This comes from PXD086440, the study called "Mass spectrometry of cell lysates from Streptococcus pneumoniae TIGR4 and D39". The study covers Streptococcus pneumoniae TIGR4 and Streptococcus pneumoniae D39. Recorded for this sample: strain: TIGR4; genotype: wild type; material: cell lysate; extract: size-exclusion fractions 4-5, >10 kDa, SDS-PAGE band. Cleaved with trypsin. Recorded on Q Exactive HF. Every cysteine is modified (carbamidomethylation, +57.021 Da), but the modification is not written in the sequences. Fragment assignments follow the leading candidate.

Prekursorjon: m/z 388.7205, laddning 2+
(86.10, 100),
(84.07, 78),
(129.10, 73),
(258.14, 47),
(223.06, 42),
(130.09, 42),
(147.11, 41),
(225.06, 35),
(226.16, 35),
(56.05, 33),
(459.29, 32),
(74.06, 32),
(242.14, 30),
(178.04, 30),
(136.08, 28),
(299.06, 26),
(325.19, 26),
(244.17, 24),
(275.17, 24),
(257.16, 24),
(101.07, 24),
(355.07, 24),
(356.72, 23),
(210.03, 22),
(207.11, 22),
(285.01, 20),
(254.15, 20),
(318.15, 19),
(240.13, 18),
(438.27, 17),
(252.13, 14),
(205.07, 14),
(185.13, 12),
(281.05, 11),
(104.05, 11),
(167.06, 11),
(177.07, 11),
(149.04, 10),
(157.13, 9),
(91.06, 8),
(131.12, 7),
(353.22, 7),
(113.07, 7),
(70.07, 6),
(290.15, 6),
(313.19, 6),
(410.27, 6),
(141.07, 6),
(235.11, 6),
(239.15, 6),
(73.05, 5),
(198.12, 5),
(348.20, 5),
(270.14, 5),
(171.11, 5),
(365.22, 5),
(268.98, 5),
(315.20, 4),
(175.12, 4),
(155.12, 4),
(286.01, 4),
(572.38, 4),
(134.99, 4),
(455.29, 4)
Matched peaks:
m/z 86.10: imm L/I
m/z 101.07: imm Q
m/z 104.05: imm M
m/z 141.07: b2-CH4SO+
m/z 147.11: y1+
m/z 177.07: a2+
m/z 205.07: b2+
m/z 254.15: b3-CH4SO+
m/z 258.14: y2-NH3+
m/z 275.17: y2+
m/z 290.15: a3+
m/z 313.19: internal ALQ
m/z 315.20: y6++
m/z 318.15: b3+
m/z 325.19: b4-CH4SO+
m/z 356.72: precursor-CH4SO++
m/z 438.27: b5-CH4SO+
m/z 459.29: y4+
m/z 572.38: y5+
Plausible peptides:
1) M(+15.99)GIALQK, high
Modified residues: oxidation on M1; Elemental formula: C33H61N9O10S; Calculated monoisotopic mass: 775.4262 Da; Precursor mass error: +0.3 ppm